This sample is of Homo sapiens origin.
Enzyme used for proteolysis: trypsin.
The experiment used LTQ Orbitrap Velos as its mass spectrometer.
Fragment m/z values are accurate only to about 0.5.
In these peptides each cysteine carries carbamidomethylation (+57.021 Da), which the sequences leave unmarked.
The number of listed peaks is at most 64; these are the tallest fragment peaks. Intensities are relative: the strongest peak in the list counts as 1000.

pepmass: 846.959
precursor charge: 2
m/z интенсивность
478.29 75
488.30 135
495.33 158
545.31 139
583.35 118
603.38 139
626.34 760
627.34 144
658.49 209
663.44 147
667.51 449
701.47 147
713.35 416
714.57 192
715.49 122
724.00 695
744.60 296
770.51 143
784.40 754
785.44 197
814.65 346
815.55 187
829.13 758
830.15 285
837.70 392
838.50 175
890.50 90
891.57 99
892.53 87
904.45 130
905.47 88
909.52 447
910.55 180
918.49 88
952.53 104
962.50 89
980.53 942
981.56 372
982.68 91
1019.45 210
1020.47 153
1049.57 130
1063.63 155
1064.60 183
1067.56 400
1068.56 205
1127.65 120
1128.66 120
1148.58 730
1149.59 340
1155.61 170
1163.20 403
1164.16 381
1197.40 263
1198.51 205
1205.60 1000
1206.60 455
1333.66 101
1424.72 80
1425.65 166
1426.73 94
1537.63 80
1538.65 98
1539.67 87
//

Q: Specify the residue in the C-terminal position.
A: Arginine, symbol R.

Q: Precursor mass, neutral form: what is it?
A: The calculation (m/z − 1.00728) × 2 returns 1691.903 Da.

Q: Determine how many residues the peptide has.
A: 16 residues in total.

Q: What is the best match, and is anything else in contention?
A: VFLQGPAPVGTPSFNR[+6.0201], 99%

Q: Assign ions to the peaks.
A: b4+ 488.30 | b5+ 545.31 | y12++ 603.38 | y5+ 626.34 | y5+ iso1 627.34 | y13++ 667.51 | b7+ 713.35 | y14++ 724.00 | y7+ 784.40 | y7+ iso1 785.44 | parent-H2O++ 837.70 | b9-H2O+ 891.57 | b9+ 909.52 | b9+ iso1 910.55 | y9-H2O+ 962.50 | y9+ 980.53 | y9+ iso1 981.56 | b11-H2O+ 1049.57 | b11+ 1067.56 | b11+ iso1 1068.56 | y11+ 1148.58 | y11+ iso1 1149.59 | y12+ 1205.60 | y12+ iso1 1206.60 | y13+ 1333.66